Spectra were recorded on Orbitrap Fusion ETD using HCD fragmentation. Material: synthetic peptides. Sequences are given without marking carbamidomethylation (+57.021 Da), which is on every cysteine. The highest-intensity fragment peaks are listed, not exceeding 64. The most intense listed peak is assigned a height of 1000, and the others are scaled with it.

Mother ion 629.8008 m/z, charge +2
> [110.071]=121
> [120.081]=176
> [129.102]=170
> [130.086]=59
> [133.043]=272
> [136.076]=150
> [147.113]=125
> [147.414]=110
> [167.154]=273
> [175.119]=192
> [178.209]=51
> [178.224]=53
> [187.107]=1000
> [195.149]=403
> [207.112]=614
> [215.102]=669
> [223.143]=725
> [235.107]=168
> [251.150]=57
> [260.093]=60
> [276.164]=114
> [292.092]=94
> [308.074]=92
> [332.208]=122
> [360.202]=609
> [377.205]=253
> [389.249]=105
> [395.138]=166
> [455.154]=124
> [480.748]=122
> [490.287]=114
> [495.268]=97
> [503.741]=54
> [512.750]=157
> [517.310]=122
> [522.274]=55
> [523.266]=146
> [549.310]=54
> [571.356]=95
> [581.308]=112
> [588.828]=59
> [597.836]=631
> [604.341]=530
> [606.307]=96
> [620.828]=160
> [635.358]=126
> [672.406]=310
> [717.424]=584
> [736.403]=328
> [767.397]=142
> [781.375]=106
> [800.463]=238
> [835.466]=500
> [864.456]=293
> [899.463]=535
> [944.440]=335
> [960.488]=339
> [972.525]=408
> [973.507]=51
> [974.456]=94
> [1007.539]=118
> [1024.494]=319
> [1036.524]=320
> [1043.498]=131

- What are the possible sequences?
  1) SFCM(+15.99)LSQLTR, 99%

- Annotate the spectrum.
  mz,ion
175.119,y1
276.164,y2
389.249,y3
517.310,y4
604.341,y5
717.424,y6
864.456,y7
1024.494,y8
512.750,y8^2
235.107,b2
395.138,b3
800.463,y7-64
960.488,y8-64
480.748,y8-64^2
503.741,y8-18^2
207.112,a2
120.081,imm(F)
133.043,imm(C(cam))